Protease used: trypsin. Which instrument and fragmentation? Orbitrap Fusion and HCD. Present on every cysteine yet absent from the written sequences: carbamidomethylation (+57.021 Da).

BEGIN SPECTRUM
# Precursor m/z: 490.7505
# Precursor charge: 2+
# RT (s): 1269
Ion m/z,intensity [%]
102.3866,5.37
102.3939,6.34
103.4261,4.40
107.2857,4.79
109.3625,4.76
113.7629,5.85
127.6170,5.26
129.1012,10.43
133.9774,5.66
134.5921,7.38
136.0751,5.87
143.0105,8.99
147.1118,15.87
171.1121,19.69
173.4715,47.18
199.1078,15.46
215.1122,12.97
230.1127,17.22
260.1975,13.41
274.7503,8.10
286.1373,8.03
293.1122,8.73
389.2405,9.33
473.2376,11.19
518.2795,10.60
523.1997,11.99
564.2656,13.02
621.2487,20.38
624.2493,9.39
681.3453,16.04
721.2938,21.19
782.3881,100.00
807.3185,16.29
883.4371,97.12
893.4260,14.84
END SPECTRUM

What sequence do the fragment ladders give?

The precursor's neutral mass is 979.486 Da, given m/z 490.7505 and charge 2+.

y ions, from the C-terminus, starting at water plus a proton (19.018):
y1 147.1118: +128.0940 = K
y2 260.1975: +113.0857 = L/I
y3 389.2405: +129.0430 = E
y4 518.2795: +129.0390 = E
y5 681.3453: +163.0658 = Y
y6 782.3881: +101.0428 = T
y7 883.4371: +101.0490 = T
From the last y ion to the whole peptide (MH+): 97.06 = P

b-ion series, N-terminus onward, starting at 1.007 (a proton):
b2 199.1078: +198.1005 = a gap that could be P + T
b? 721.2938: +522.1860 = an open gap
How far from the last b ion to MH+ minus water? 241.19 = a gap that could be K + L/I

The matching peptide is PTTYEEIK; 979.486 Da is its calculated mass. The steps do not tell L from I, so the letters chosen there are not shown by the ladders.

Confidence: 99%
Annotated peaks: 782.3881 y6+, 883.4371 y7+, 721.2938 b6+, 171.1121 a2+, 681.3453 y5+, 147.1118 y1+, 199.1078 b2+, 260.1975 y2+, 523.1997 internal TYEE, 518.2795 y4+, 129.1012 y1-H2O+, 389.2405 y3+, 293.1122 internal YE, 136.0751 imm Y